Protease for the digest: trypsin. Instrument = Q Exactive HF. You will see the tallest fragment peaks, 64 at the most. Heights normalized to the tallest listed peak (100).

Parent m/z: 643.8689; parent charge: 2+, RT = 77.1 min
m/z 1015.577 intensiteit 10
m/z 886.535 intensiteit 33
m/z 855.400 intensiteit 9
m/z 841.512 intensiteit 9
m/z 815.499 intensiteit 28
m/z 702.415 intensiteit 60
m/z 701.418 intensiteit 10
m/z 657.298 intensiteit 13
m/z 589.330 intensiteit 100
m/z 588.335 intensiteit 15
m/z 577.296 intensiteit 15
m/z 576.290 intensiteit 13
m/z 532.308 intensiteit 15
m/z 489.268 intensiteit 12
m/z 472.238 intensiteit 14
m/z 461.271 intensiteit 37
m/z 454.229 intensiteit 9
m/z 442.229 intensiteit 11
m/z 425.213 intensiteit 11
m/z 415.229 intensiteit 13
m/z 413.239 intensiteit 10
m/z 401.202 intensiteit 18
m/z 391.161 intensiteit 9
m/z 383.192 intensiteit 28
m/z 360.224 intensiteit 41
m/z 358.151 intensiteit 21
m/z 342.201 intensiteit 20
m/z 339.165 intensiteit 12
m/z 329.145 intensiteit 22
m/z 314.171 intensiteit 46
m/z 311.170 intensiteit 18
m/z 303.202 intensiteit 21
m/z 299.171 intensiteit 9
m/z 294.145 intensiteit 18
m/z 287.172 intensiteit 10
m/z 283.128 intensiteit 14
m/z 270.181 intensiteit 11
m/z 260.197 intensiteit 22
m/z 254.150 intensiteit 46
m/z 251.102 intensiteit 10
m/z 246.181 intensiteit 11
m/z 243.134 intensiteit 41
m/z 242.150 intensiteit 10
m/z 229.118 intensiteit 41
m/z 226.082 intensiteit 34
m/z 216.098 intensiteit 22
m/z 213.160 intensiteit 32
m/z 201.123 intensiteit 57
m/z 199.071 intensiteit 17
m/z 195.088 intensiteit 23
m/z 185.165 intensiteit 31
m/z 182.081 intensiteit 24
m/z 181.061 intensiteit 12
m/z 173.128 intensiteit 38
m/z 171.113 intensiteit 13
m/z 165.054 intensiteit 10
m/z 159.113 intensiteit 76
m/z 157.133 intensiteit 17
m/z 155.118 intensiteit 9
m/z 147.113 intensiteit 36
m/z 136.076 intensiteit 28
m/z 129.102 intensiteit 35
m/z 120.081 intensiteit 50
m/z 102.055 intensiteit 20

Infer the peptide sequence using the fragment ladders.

The precursor is at m/z 643.8689, its charge is 2+, and its neutral mass is 1285.723 Da.

y series, reading in from the C-terminus, initial value water plus a proton (19.018):
y1 147.113: +128.095 = K
y2 246.181: +99.068 = V
y3 303.202: +57.021 = G
y4 360.224: +57.022 = G
y5 461.271: +101.047 = T
y6 532.308: +71.037 = A
y7 589.330: +57.022 = G
y8 702.415: +113.085 = L/I
y9 815.499: +113.084 = L/I
y10 886.535: +71.036 = A
y11 1015.577: +129.042 = E
End of the y ladder to MH+: 271.15 = a gap, left open

Beginning at a proton (1.007), read the b ions from the N-terminus:
b? 401.202: +400.195 = a gap, left open
b? 472.238: +71.036 = A

These steps get as far as [gap 271.15]EALLGATGGVK, leaving the gaps open. Any L could be I.

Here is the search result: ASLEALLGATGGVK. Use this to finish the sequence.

- ASL: calculated 271.153, observed 271.15
Whole peptide: calculated 1285.724 Da, measured 1285.723.

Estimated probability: 99%
Assigned peaks: y7 (589.33), y8 (702.42), internal LEA (314.17), b3-H2O (254.15), y4 (360.22), y5 (461.27), y1 (147.11), y1-H2O (129.10), y10 (886.54), y9 (815.50), b4-H2O (383.19), internal TGG (216.10), y3 (303.20), immonium E (102.06), b4 (401.20), y6 (532.31), b5 (472.24), y2 (246.18), internal LGA (242.15), y11 (1015.58), b5-H2O (454.23)